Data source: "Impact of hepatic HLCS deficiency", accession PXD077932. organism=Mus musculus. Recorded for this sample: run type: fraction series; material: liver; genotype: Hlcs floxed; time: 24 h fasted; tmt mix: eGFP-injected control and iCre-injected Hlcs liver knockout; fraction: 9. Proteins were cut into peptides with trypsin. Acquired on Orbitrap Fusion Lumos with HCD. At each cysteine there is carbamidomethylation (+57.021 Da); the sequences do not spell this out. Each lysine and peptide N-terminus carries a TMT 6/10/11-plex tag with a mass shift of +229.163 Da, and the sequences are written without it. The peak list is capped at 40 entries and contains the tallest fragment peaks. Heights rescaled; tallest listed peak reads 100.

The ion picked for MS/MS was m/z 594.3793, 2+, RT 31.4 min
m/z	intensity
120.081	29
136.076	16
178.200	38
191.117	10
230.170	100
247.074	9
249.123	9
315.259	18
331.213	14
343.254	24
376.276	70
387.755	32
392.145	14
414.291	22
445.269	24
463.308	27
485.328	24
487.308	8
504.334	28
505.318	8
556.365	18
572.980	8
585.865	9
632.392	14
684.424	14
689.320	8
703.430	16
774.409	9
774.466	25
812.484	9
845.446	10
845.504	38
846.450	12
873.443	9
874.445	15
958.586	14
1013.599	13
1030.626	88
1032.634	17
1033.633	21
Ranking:
#1 LAAAQQK (confidence 99%)
Modifications: only the fixed ones | Elemental formula: C47[13C]8H96N12[15N]2O14 | Precursor mass error: +0.1 ppm | Intensity explained: 49% | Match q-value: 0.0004 | Taxon: Mus musculus | Measured neutral mass: 1186.744 Da | Order not fixed by the main ion series: none
Marked peaks: 376.28 = y1 +K | 504.33 = y2 +Q | 632.39 = y3 +Q | 703.43 = y4 +A | 774.47 = y5 +A | 845.50 = y6 +A | 343.25 = b1 +L | 414.29 = b2 +A | 485.33 = b3 +A | 556.37 = b4 +A | 684.42 = b5 +Q | 812.48 = b6 +Q | 487.31 = y2-17 | 315.26 = a1 | 585.87 = precursor-17^2+ | 230.17 = cleaved tag